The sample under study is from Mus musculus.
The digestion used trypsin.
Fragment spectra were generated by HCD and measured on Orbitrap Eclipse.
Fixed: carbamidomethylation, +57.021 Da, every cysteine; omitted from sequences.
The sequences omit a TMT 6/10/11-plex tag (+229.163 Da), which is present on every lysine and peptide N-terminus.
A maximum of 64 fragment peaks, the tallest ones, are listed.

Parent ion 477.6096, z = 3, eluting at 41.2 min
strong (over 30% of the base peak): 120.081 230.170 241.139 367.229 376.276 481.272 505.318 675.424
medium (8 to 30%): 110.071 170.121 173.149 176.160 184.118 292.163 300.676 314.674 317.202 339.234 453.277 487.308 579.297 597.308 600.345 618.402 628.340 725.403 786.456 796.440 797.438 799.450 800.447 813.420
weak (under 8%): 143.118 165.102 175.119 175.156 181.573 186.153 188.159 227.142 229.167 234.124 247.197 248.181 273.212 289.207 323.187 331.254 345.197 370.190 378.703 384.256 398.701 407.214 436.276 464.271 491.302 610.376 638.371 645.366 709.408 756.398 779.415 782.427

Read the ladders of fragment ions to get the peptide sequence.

The uncharged mass of the precursor at m/z 477.6096 (3+) is 1429.807 Da.

y series from the C-terminal end, starting value H2O + H+ (19.018):
y1 376.276: +357.258 = K(+229.16)
y2 505.318: +129.042 = E
y3 618.402: +113.084 = L/I
y4 675.424: +57.022 = G
Beyond the last y ion, up to the whole peptide (MH+): 755.39 = a gap, not read here

b ladder, read from the N-terminal end, beginning with a proton (1.007):
b1 367.229: +366.222 = H with the terminal +229.16
b2 481.272: +114.043 = N
b3 628.340: +147.068 = F
b4 756.398: +128.058 = Q
b5 813.420: +57.022 = G
From the end of the b ladder to the whole peptide (MH+, less water): 599.38 = a gap, not read here

Answer: the peptide is HNFQGIEK, with calculated mass 1429.808 Da. These steps cannot tell L from I.

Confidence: near certain
Ion assignments: 376.276 [y1], 505.318 [y2], 618.402 [y3], 675.424 [y4], 367.229 [b1], 184.118 [b1++], 481.272 [b2], 241.139 [b2++], 628.340 [b3], 314.674 [b3++], 756.398 [b4], 378.703 [b4++], 813.420 [b5], 407.214 [b5++], 487.308 [y2-H2O], 786.456 [y5-NH3], 370.190 [b4-NH3++], 398.701 [b5-NH3++], 339.234 [a1], 453.277 [a2], 600.345 [a3], 110.071 [imm H], 120.081 [imm F], 230.170 [tag ion]